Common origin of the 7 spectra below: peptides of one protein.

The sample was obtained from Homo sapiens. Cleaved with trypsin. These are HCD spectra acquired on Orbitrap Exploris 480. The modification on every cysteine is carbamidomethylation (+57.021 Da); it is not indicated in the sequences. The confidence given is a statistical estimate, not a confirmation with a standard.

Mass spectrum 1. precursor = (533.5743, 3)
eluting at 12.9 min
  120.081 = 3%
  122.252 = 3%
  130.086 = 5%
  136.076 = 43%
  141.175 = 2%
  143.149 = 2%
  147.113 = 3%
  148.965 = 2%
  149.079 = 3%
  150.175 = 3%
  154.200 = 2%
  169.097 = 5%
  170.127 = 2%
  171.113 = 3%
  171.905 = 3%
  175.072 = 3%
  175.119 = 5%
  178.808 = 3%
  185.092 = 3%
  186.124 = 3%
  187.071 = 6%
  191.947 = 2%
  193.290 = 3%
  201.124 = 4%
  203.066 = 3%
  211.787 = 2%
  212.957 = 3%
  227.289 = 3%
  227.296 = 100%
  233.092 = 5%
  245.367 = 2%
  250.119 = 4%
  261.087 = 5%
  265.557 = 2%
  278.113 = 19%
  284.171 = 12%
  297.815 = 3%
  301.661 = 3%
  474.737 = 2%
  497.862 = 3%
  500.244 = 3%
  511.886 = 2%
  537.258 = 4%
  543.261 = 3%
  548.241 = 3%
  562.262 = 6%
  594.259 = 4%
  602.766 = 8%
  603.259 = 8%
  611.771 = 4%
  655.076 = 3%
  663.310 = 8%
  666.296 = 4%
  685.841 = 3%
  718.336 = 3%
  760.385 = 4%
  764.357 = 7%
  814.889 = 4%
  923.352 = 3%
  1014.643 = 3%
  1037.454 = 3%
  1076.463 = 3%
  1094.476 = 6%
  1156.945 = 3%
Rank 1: YNVQGSGETTYDHK (near certain, 99%)
Peak identities:
  120.081 = 3% ?
  122.252 = 3% ?
  130.086 = 5% y1-NH3
  136.076 = 43% imm Y
  141.175 = 2% ?
  143.149 = 2% ?
  147.113 = 3% y1
  148.965 = 2% ?
  149.079 = 3% ?
  150.175 = 3% ?
  154.200 = 2% ?
  169.097 = 5% ?
  170.127 = 2% ?
  171.113 = 3% ?
  171.905 = 3% ?
  175.072 = 3% ?
  175.119 = 5% ?
  178.808 = 3% ?
  185.092 = 3% ?
  186.124 = 3% ?
  187.071 = 6% ?
  191.947 = 2% ?
  193.290 = 3% ?
  201.124 = 4% ?
  203.066 = 3% ?
  211.787 = 2% ?
  212.957 = 3% ?
  227.289 = 3% ?
  227.296 = 100% ?
  233.092 = 5% ?
  245.367 = 2% ?
  250.119 = 4% a2
  261.087 = 5% b2-NH3
  265.557 = 2% ?
  278.113 = 19% b2
  284.171 = 12% y2
  297.815 = 3% ?
  301.661 = 3% ?
  474.737 = 2% ?
  497.862 = 3% ?
  500.244 = 3% ?
  511.886 = 2% ?
  537.258 = 4% ?
  543.261 = 3% ?
  548.241 = 3% ?
  562.262 = 6% b5
  594.259 = 4% ?
  602.766 = 8% y11-H2O++
  603.259 = 8% y11-NH3++
  611.771 = 4% y11++
  655.076 = 3% ?
  663.310 = 8% y5
  666.296 = 4% ?
  685.841 = 3% ?
  718.336 = 3% ?
  760.385 = 4% ?
  764.357 = 7% y6
  814.889 = 4% ?
  923.352 = 3% ?
  1014.643 = 3% ?
  1037.454 = 3% b10
  1076.463 = 3% y10-H2O
  1094.476 = 6% y10
  1156.945 = 3% ?

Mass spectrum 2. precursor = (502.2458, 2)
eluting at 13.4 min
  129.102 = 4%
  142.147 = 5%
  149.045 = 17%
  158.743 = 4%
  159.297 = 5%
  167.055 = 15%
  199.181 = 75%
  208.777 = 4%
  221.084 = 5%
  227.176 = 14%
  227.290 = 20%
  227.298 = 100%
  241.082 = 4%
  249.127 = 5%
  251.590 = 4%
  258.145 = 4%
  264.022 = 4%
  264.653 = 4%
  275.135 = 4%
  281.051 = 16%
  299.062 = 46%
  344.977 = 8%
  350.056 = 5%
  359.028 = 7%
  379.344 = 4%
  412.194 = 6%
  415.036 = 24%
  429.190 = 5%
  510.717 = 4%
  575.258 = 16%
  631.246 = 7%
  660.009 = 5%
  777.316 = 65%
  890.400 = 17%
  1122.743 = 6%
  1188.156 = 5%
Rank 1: IISDYHQQ (near certain, 99%)
Peak identities:
  129.102 = 4% ?
  142.147 = 5% ?
  149.045 = 17% ?
  158.743 = 4% ?
  159.297 = 5% ?
  167.055 = 15% ?
  199.181 = 75% a2
  208.777 = 4% ?
  221.084 = 5% ?
  227.176 = 14% b2
  227.290 = 20% ?
  227.298 = 100% ?
  241.082 = 4% ?
  249.127 = 5% ?
  251.590 = 4% ?
  258.145 = 4% ?
  264.022 = 4% ?
  264.653 = 4% ?
  275.135 = 4% y2
  281.051 = 16% ?
  299.062 = 46% ?
  344.977 = 8% ?
  350.056 = 5% ?
  359.028 = 7% ?
  379.344 = 4% ?
  412.194 = 6% y3
  415.036 = 24% ?
  429.190 = 5% int YHQ
  510.717 = 4% ?
  575.258 = 16% y4
  631.246 = 7% ?
  660.009 = 5% ?
  777.316 = 65% y6
  890.400 = 17% y7
  1122.743 = 6% ?
  1188.156 = 5% ?

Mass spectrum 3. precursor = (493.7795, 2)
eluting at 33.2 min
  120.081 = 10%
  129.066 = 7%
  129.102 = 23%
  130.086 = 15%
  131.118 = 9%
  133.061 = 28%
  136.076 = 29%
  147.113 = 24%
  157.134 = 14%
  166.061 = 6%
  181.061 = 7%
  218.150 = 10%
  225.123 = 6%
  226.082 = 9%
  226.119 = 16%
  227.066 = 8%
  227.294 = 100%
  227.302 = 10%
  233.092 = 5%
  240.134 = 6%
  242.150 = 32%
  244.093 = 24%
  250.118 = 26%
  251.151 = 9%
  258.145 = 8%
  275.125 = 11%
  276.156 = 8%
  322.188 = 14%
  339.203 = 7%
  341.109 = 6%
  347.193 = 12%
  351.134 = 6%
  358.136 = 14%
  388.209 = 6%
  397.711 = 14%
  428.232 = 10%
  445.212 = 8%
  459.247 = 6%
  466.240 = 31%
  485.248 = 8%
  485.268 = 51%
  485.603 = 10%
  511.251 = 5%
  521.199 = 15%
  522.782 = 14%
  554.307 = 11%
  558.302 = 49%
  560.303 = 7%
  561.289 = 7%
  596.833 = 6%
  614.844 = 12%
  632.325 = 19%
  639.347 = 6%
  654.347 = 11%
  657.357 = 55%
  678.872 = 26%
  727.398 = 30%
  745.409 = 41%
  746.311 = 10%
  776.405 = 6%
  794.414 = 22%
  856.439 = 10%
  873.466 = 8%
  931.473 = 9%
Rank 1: IQIALDDAK (near certain, 99%)
Peak identities:
  120.081 = 10% ?
  129.066 = 7% ?
  129.102 = 23% y1-H2O
  130.086 = 15% y1-NH3
  131.118 = 9% ?
  133.061 = 28% ?
  136.076 = 29% ?
  147.113 = 24% y1
  157.134 = 14% ?
  166.061 = 6% ?
  181.061 = 7% ?
  218.150 = 10% y2
  225.123 = 6% b2-NH3
  226.082 = 9% ?
  226.119 = 16% ?
  227.066 = 8% ?
  227.294 = 100% ?
  227.302 = 10% ?
  233.092 = 5% ?
  240.134 = 6% ?
  242.150 = 32% b2
  244.093 = 24% ?
  250.118 = 26% ?
  251.151 = 9% ?
  258.145 = 8% ?
  275.125 = 11% ?
  276.156 = 8% ?
  322.188 = 14% ?
  339.203 = 7% ?
  341.109 = 6% ?
  347.193 = 12% ?
  351.134 = 6% ?
  358.136 = 14% ?
  388.209 = 6% ?
  397.711 = 14% ?
  428.232 = 10% y8-H2O++
  445.212 = 8% ?
  459.247 = 6% ?
  466.240 = 31% ?
  485.248 = 8% ?
  485.268 = 51% parent-NH3++
  485.603 = 10% ?
  511.251 = 5% ?
  521.199 = 15% ?
  522.782 = 14% ?
  554.307 = 11% ?
  558.302 = 49% ?
  560.303 = 7% ?
  561.289 = 7% y5
  596.833 = 6% ?
  614.844 = 12% ?
  632.325 = 19% y6
  639.347 = 6% ?
  654.347 = 11% ?
  657.357 = 55% ?
  678.872 = 26% ?
  727.398 = 30% y7-H2O
  745.409 = 41% y7
  746.311 = 10% ?
  776.405 = 6% ?
  794.414 = 22% ?
  856.439 = 10% y8-NH3
  873.466 = 8% y8
  931.473 = 9% ?

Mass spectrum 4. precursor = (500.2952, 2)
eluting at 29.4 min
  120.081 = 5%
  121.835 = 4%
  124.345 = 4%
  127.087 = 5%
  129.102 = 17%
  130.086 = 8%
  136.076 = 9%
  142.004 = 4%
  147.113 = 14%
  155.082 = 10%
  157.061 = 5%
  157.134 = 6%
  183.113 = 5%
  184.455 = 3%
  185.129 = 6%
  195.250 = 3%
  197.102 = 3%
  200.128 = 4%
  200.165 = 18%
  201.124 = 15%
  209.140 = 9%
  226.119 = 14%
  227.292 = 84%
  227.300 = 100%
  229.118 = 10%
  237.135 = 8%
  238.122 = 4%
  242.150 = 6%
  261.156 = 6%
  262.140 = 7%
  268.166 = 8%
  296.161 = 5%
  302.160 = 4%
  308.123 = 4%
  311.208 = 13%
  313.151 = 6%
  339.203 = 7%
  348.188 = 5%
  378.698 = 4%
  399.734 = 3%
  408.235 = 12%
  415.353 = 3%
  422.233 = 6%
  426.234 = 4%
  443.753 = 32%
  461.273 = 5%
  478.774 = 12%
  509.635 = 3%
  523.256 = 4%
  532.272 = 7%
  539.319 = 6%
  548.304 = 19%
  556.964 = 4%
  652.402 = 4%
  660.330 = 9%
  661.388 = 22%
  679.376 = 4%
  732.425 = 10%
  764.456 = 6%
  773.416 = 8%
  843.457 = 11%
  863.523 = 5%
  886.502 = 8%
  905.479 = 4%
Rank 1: LAT(-h2o)ALSLSNK (very likely, 90%)
Peak identities:
  120.081 = 5% ?
  121.835 = 4% ?
  124.345 = 4% ?
  127.087 = 5% ?
  129.102 = 17% y1-H2O
  130.086 = 8% y1-NH3
  136.076 = 9% ?
  142.004 = 4% ?
  147.113 = 14% y1
  155.082 = 10% ?
  157.061 = 5% ?
  157.134 = 6% a2
  183.113 = 5% ?
  184.455 = 3% ?
  185.129 = 6% b2
  195.250 = 3% ?
  197.102 = 3% ?
  200.128 = 4% ?
  200.165 = 18% ?
  201.124 = 15% ?
  209.140 = 9% ?
  226.119 = 14% int AT(-h2o)A
  227.292 = 84% ?
  227.300 = 100% ?
  229.118 = 10% ?
  237.135 = 8% ?
  238.122 = 4% ?
  242.150 = 6% ?
  261.156 = 6% y2
  262.140 = 7% ?
  268.166 = 8% b3
  296.161 = 5% ?
  302.160 = 4% ?
  308.123 = 4% ?
  311.208 = 13% a4
  313.151 = 6% ?
  339.203 = 7% b4
  348.188 = 5% y3
  378.698 = 4% ?
  399.734 = 3% ?
  408.235 = 12% y8++
  415.353 = 3% ?
  422.233 = 6% ?
  426.234 = 4% ?
  443.753 = 32% y9++
  461.273 = 5% y4
  478.774 = 12% ?
  509.635 = 3% ?
  523.256 = 4% ?
  532.272 = 7% ?
  539.319 = 6% b6
  548.304 = 19% y5
  556.964 = 4% ?
  652.402 = 4% b7
  660.330 = 9% ?
  661.388 = 22% y6
  679.376 = 4% ?
  732.425 = 10% y7
  764.456 = 6% ?
  773.416 = 8% ?
  843.457 = 11% ?
  863.523 = 5% ?
  886.502 = 8% y9
  905.479 = 4% ?

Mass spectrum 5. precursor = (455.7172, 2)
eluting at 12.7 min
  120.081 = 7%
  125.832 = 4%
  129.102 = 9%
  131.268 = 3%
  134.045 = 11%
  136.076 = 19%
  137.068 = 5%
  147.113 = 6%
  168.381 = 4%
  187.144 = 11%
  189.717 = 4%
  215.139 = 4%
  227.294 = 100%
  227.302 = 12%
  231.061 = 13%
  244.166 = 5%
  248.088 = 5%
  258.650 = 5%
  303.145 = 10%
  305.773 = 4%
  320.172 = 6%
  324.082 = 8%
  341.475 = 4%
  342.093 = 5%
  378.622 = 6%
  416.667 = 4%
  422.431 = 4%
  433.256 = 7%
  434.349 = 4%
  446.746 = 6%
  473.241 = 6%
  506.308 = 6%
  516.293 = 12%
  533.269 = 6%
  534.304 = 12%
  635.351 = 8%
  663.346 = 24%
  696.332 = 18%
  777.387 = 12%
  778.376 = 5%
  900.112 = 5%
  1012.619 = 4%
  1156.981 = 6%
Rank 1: YRITEND (near certain, 98%)
Peak identities:
  120.081 = 7% ?
  125.832 = 4% ?
  129.102 = 9% ?
  131.268 = 3% ?
  134.045 = 11% y1
  136.076 = 19% imm Y
  137.068 = 5% ?
  147.113 = 6% ?
  168.381 = 4% ?
  187.144 = 11% ?
  189.717 = 4% ?
  215.139 = 4% ?
  227.294 = 100% ?
  227.302 = 12% ?
  231.061 = 13% y2-NH3
  244.166 = 5% ?
  248.088 = 5% y2
  258.650 = 5% b4-H2O++
  303.145 = 10% b2-NH3
  305.773 = 4% ?
  320.172 = 6% b2
  324.082 = 8% ?
  341.475 = 4% ?
  342.093 = 5% ?
  378.622 = 6% ?
  416.667 = 4% ?
  422.431 = 4% ?
  433.256 = 7% b3
  434.349 = 4% ?
  446.746 = 6% ?
  473.241 = 6% ?
  506.308 = 6% a4
  516.293 = 12% b4-H2O
  533.269 = 6% ?
  534.304 = 12% b4
  635.351 = 8% a5
  663.346 = 24% b5
  696.332 = 18% ?
  777.387 = 12% b6
  778.376 = 5% ?
  900.112 = 5% ?
  1012.619 = 4% ?
  1156.981 = 6% ?

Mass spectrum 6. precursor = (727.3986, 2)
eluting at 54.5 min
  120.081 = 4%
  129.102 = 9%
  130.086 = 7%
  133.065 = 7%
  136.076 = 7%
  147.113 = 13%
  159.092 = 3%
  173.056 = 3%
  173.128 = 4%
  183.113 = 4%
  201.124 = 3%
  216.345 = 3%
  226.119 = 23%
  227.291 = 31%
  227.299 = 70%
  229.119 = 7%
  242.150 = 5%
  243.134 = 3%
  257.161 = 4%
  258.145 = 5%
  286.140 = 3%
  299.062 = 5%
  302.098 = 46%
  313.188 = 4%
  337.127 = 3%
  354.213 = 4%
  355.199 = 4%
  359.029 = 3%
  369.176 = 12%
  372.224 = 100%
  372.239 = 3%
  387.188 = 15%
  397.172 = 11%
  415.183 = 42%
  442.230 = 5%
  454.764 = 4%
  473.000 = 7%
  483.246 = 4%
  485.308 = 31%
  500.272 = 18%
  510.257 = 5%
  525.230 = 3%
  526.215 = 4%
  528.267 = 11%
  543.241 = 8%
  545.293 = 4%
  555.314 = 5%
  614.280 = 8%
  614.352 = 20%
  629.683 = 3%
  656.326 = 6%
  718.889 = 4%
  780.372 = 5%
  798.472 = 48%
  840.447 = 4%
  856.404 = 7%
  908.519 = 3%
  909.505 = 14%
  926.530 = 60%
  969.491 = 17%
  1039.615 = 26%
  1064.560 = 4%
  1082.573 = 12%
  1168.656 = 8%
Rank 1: LN(deam)GEIQALELPQK (near certain, 99%)
Peak identities:
  120.081 = 4% ?
  129.102 = 9% y1-H2O
  130.086 = 7% y1-NH3
  133.065 = 7% ?
  136.076 = 7% ?
  147.113 = 13% y1
  159.092 = 3% ?
  173.056 = 3% int N(deam)G
  173.128 = 4% ?
  183.113 = 4% ?
  201.124 = 3% a2
  216.345 = 3% ?
  226.119 = 23% int PQ
  227.291 = 31% ?
  227.299 = 70% ?
  229.119 = 7% b2
  242.150 = 5% int IQ
  243.134 = 3% int EI
  257.161 = 4% y2-H2O
  258.145 = 5% a3
  286.140 = 3% b3
  299.062 = 5% ?
  302.098 = 46% int N(deam)GE
  313.188 = 4% int IQA
  337.127 = 3% ?
  354.213 = 4% y3-H2O
  355.199 = 4% y3-NH3
  359.029 = 3% ?
  369.176 = 12% ?
  372.224 = 100% y3
  372.239 = 3% ?
  387.188 = 15% a4
  397.172 = 11% b4-H2O
  415.183 = 42% b4
  442.230 = 5% int EIQA
  454.764 = 4% y8-H2O++
  473.000 = 7% ?
  483.246 = 4% ?
  485.308 = 31% y4
  500.272 = 18% a5
  510.257 = 5% b5-H2O
  525.230 = 3% ?
  526.215 = 4% ?
  528.267 = 11% b5
  543.241 = 8% ?
  545.293 = 4% ?
  555.314 = 5% ?
  614.280 = 8% ?
  614.352 = 20% y5
  629.683 = 3% ?
  656.326 = 6% b6
  718.889 = 4% parent-NH3++
  780.372 = 5% ?
  798.472 = 48% y7
  840.447 = 4% b8
  856.404 = 7% ?
  908.519 = 3% y8-H2O
  909.505 = 14% y8-NH3
  926.530 = 60% y8
  969.491 = 17% b9
  1039.615 = 26% y9
  1064.560 = 4% b10-H2O
  1082.573 = 12% b10
  1168.656 = 8% y10

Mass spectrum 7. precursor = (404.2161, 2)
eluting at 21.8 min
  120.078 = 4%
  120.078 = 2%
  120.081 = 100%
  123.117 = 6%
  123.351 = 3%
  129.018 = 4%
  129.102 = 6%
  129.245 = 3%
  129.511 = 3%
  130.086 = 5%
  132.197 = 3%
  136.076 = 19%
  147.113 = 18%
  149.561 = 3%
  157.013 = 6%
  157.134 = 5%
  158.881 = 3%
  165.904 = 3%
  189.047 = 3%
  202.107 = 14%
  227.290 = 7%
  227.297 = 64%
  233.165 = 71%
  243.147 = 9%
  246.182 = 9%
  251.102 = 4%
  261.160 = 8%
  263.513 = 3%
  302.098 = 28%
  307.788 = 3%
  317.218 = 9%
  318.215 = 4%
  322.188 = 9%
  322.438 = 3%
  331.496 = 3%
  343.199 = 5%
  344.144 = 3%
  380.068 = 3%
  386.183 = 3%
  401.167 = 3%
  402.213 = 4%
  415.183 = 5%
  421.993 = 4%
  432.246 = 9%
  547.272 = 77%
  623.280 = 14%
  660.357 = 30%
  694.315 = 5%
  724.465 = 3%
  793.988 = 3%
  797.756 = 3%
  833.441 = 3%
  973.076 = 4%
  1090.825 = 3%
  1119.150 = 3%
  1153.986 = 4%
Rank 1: FIDDAVK (near certain, 99%)
Peak identities:
  120.078 = 4% ?
  120.078 = 2% ?
  120.081 = 100% imm F
  123.117 = 6% ?
  123.351 = 3% ?
  129.018 = 4% ?
  129.102 = 6% y1-H2O
  129.245 = 3% ?
  129.511 = 3% ?
  130.086 = 5% y1-NH3
  132.197 = 3% ?
  136.076 = 19% ?
  147.113 = 18% y1
  149.561 = 3% ?
  157.013 = 6% ?
  157.134 = 5% ?
  158.881 = 3% ?
  165.904 = 3% ?
  189.047 = 3% ?
  202.107 = 14% ?
  227.290 = 7% ?
  227.297 = 64% ?
  233.165 = 71% a2
  243.147 = 9% b2-H2O
  246.182 = 9% y2
  251.102 = 4% ?
  261.160 = 8% b2
  263.513 = 3% ?
  302.098 = 28% int DDA
  307.788 = 3% ?
  317.218 = 9% y3
  318.215 = 4% ?
  322.188 = 9% ?
  322.438 = 3% ?
  331.496 = 3% ?
  343.199 = 5% ?
  344.144 = 3% int IDD
  380.068 = 3% ?
  386.183 = 3% ?
  401.167 = 3% int DDAV
  402.213 = 4% ?
  415.183 = 5% int IDDA
  421.993 = 4% ?
  432.246 = 9% y4
  547.272 = 77% y5
  623.280 = 14% ?
  660.357 = 30% y6
  694.315 = 5% ?
  724.465 = 3% ?
  793.988 = 3% ?
  797.756 = 3% ?
  833.441 = 3% ?
  973.076 = 4% ?
  1090.825 = 3% ?
  1119.150 = 3% ?
  1153.986 = 4% ?

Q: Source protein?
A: Apolipoprotein B-100 (APOB, P04114).